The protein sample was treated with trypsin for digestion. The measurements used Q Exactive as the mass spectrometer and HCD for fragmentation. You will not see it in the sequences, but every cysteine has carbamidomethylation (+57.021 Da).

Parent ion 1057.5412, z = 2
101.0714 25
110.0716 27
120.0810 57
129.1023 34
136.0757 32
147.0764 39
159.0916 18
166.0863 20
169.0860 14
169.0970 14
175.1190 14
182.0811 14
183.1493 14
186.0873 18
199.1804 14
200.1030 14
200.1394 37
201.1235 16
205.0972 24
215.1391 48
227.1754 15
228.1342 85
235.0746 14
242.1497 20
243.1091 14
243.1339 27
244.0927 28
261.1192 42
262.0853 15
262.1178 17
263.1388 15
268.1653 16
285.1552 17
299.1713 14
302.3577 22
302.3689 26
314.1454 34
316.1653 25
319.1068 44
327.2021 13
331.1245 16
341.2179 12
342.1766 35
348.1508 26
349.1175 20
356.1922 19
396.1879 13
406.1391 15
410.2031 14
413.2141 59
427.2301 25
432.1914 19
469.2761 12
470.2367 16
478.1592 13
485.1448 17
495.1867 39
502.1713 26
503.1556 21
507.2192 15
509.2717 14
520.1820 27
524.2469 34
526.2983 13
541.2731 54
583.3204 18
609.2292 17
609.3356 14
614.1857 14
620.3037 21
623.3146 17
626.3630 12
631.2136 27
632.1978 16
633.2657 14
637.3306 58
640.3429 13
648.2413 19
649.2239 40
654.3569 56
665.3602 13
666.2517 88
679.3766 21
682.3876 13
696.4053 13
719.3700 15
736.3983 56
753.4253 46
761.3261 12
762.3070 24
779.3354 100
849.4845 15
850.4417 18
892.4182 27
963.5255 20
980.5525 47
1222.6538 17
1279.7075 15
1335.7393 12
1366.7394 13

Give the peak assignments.
147.0764 [y1]; 261.1192 [y2]; 348.1508 [y3]; 495.1867 [y4]; 609.2292 [y5]; 666.2517 [y6]; 779.3354 [y7]; 892.4182 [y8]; 228.1342 [b2]; 342.1766 [b3]; 413.2141 [b4]; 541.2731 [b5]; 654.3569 [b6]; 753.4253 [b7]; 980.5525 [b9]; 1222.6538 [b11]; 1335.7393 [b12]; 243.1091 [y2-H2O]; 244.0927 [y2-NH3]; 331.1245 [y3-NH3]; 478.1592 [y4-NH3]; 648.2413 [y6-H2O]; 649.2239 [y6-NH3]; 761.3261 [y7-H2O]; 762.3070 [y7-NH3]; 396.1879 [b4-NH3]; 524.2469 [b5-NH3]; 637.3306 [b6-NH3]; 736.3983 [b7-NH3]; 850.4417 [b8-NH3]; 963.5255 [b9-NH3]; 200.1394 [a2]; 626.3630 [a6]; 186.0873 [int(NA)]; 199.1804 [int(II-CO)]; 200.1030 [int(AQ)]; 227.1754 [int(II)]; 235.0746 [int(M(ox)S)]; 242.1497 [int(QI)]; 262.0853 [int(NM(ox))]; 285.1552 [int(IGN)]; 299.1713 [int(LNA)]; 314.1454 [int(NAQ)]; 319.1068 [int(GNM(ox))]; 327.2021 [int(IVN)]; 341.2179 [int(QIV)]; 349.1175 [int(NM(ox)S)]; 356.1922 [int(LNQ)]; 406.1391 [int(GNM(ox)S)]; 427.2301 [int(LNAQ)]; 432.1914 [int(IGNM(ox))]; 469.2761 [int(LNQI)]; 470.2367 [int(NLNQ)]; 101.0714 [immonium Q]

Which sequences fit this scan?
1) NLNAQIVNLNQIIGNM(ox)SNQ, probability 0.99

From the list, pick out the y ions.
y1, y2, y3, y4, y5, y6, y7 and y8.